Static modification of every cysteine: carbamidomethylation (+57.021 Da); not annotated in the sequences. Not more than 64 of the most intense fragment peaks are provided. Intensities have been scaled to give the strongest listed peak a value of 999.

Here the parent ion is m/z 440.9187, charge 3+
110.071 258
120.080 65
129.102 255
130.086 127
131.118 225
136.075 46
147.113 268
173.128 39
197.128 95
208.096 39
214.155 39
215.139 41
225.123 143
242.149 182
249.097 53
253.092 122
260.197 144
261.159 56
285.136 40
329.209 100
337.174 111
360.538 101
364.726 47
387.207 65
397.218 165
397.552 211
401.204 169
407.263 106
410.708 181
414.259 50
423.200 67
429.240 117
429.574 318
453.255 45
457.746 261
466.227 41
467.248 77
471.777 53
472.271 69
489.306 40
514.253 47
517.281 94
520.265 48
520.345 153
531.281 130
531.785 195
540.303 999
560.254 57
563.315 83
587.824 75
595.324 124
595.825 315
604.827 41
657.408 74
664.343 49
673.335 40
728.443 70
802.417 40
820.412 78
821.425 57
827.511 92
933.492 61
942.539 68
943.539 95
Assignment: LQHDVAHLFIK
Confidence: 99%
Runners-up: none found
PTMs: none; Calculated mass: 1319.7350 Da; Error: -0.6 ppm; Order not fixed by the main ion series: L1-Q2
Explained peaks: imm H (110.071); imm F (120.080); y1-H2O (129.102); y1-NH3 (130.086); y1 (147.113); a2 (214.155); b2-NH3 (225.123); b2 (242.149); internal HD (253.092); y2 (260.197); internal LF (261.159); y5²⁺ (329.209); y9³⁺ (360.538); y6²⁺ (364.726); b7²⁺ (401.204); y3 (407.263); y7²⁺ (414.259); internal HDVA (423.200); b8²⁺ (457.746); y8²⁺ (471.777); y4 (520.345); b9²⁺ (531.281); y9-NH3²⁺ (531.785); y9²⁺ (540.303); b10²⁺ (587.824); y10-H2O²⁺ (595.324); y10-NH3²⁺ (595.825); y5 (657.408); b6 (664.343); y6 (728.443); y7 (827.511); y8 (942.539)

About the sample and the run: Sample details: run type: standard. Acquired with HCD fragmentation. Material: synthetic peptides.